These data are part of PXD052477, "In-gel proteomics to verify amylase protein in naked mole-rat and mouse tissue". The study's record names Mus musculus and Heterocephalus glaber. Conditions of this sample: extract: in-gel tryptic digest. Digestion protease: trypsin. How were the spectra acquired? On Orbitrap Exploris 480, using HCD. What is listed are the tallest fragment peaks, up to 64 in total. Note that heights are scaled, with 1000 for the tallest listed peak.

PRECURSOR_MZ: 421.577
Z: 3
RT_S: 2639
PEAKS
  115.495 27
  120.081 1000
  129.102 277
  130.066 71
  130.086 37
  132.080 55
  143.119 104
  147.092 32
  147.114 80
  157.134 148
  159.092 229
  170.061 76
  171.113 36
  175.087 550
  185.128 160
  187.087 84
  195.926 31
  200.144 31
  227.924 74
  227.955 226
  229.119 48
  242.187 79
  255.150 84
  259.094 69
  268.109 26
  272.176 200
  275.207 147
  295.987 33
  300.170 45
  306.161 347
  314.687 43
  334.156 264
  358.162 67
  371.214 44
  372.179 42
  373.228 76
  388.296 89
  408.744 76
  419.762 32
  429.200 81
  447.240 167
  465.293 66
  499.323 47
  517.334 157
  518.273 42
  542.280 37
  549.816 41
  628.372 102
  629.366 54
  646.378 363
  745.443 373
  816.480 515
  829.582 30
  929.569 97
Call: FWLAVEELKK (99%)
Calculated monoisotopic mass: 1261.7071 Da | Intensity explained: 78% | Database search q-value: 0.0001 | Precursor neutral mass: 1261.709 Da
Ion assignments:
120.08  imm. F
129.10  y1-H2O
130.09  y1-NH3
143.12  internal-AV-CO
147.11  y1
157.13  internal-LA-CO
159.09  imm. W
171.11  internal-AV
185.13  internal-LA
229.12  internal-VE
242.19  internal-LK
259.09  internal-EE
272.18  internal-WL-CO
275.21  y2
300.17  internal-WL
306.16  a2
314.69  y5-H2O(2+)
334.16  b2
358.16  internal-VEE
372.18  internal-EEL
373.23  y6(2+)
388.30  y3
408.74  y7(2+)
429.20  internal-AVEE
447.24  b3
465.29  y8(2+)
499.32  y4-H2O
517.33  y4
518.27  b4
549.82  y9-NH3(2+)
628.37  y5-H2O
646.38  y5
745.44  y6
816.48  y7
929.57  y8